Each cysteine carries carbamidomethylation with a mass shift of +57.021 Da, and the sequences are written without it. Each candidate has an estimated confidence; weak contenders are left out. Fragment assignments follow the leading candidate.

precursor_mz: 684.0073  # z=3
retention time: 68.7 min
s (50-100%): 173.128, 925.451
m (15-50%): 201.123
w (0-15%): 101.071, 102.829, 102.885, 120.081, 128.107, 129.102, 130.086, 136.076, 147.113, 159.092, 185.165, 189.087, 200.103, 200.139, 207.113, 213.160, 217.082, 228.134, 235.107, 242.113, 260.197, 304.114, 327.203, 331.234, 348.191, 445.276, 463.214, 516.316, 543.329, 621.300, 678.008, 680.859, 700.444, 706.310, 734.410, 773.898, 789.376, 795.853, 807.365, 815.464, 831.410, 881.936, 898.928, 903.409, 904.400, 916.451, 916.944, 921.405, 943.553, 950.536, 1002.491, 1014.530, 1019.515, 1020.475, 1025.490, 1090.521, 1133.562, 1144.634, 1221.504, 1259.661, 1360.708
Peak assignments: {"147.113": "y1 +K", "260.197": "y2 +L", "331.234": "y3 +A", "445.276": "y4 +N", "516.316": "y5 +A", "815.464": "y8 +DAI", "943.553": "y9 +K", "1144.634": "y11 +SN", "1259.661": "y12 +D", "1360.708": "y13 +T", "680.859": "y13^2", "773.898": "y14^2 +W", "831.410": "y15^2 +D", "881.936": "y16^2 +T", "925.451": "y17^2 +S", "201.123": "b2 +TV", "129.102": "y1-18", "130.086": "y1-17", "916.451": "y17-18^2", "916.944": "y17-17^2", "173.128": "a2", "678.008": "precursor-18^3", "189.087": "internal ST", "217.082": "internal TD", "304.114": "internal STD", "159.092": "immonium W"}
Match: TVSTDWTDSNKDAIANALK - confident
Elemental formula: C87H140N24O33
Monoisotopic mass: 2049.0015 Da
Precursor mass error: -0.7 ppm
Matched intensity: 69%
Bonds covered: 14 of 18
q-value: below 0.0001
Source protein: site-specific DNA-methyltransferase (adenine-specific) (DW075_01165, A0A415G1J1)
Organism: Bacteroides xylanisolvens
Precursor neutral mass: 2049.000 Da
Stretches of unproven order: T1-V2, S9-N10, D12-I14

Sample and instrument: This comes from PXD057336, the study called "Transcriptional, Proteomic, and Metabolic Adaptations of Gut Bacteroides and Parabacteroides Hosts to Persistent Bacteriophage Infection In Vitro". Protein digestion was performed with trypsin. Fragmentation by HCD; spectra measured on Orbitrap Exploris 480.